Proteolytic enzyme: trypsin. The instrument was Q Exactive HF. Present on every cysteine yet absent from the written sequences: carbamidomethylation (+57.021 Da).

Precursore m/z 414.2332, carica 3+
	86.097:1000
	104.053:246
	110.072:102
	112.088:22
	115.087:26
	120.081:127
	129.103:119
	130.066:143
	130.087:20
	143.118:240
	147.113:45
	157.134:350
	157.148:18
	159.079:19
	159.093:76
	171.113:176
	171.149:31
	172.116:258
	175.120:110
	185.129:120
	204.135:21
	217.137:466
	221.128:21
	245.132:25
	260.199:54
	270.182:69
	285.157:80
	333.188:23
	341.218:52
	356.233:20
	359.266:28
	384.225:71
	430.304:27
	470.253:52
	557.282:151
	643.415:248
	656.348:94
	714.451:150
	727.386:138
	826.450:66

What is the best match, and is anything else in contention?
MIGIVAVSHSAR
Chance of being right: 99%

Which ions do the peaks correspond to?
86.097 [immonium L/I], 104.053 [immonium M], 110.072 [immonium H], 112.088 [immonium R-NH3], 143.118 [internal-IG-CO], 159.079 [internal-SA], 171.113 [internal-IG], 175.120 [y1], 217.137 [a2], 245.132 [b2], 270.182 [internal-GIV], 333.188 [y3], 341.218 [internal-GIVA], 470.253 [y4], 557.282 [y5], 656.348 [y6], 727.386 [y7], 826.450 [y8]